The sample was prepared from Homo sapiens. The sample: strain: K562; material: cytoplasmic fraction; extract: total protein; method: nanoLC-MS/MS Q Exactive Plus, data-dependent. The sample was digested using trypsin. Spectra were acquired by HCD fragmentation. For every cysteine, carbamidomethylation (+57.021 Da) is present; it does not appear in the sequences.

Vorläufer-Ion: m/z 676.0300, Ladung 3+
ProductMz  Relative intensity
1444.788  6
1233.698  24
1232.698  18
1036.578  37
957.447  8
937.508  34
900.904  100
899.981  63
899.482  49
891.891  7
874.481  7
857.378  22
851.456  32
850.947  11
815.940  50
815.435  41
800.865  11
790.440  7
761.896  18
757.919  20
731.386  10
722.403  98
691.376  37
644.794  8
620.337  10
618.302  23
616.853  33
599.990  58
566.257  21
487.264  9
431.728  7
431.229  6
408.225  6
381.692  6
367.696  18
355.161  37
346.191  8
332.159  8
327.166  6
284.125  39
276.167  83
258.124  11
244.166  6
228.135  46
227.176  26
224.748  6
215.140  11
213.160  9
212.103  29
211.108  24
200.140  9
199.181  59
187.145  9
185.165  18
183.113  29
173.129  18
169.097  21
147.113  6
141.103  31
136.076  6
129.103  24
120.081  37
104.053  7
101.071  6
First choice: LNPADAPNPVVFVATKDTR at M+1
Confidence: 0.90
PTMs: none
Theoretical neutral mass: 2024.0691 Da
Neutral mass: 2025.068 Da (M+1 peak)
Residues the ladder does not order: L1-N2, P7-N8, P9-V10, T15-D17, T18-R19
Peak identities: y2 = 276.167 | y5 = 620.337 | y6 = 691.376 | y6^2 = 346.191 | y7 = 790.440 | y8 = 937.508 | y9 = 1036.578 | y11 = 1232.698 | y11^2 = 616.853 | y13^2 = 722.403 | y14^2 = 757.919 | y15^2 = 815.435 | y16^2 = 850.947 | y17^2 = 899.482 | y17^3 = 599.990 | b2 = 228.135 | b2-17 = 211.108 | a2 = 200.140 | int PAD = 284.125 | int PADA = 355.161 | int PNPV = 408.225 | int PADAPN = 566.257 | imm(F) = 120.081 | y15^2 iso1 = 815.940 | y16^2 iso1 = 851.456 | y17^2 iso1 = 899.981 | y11 iso1 = 1233.698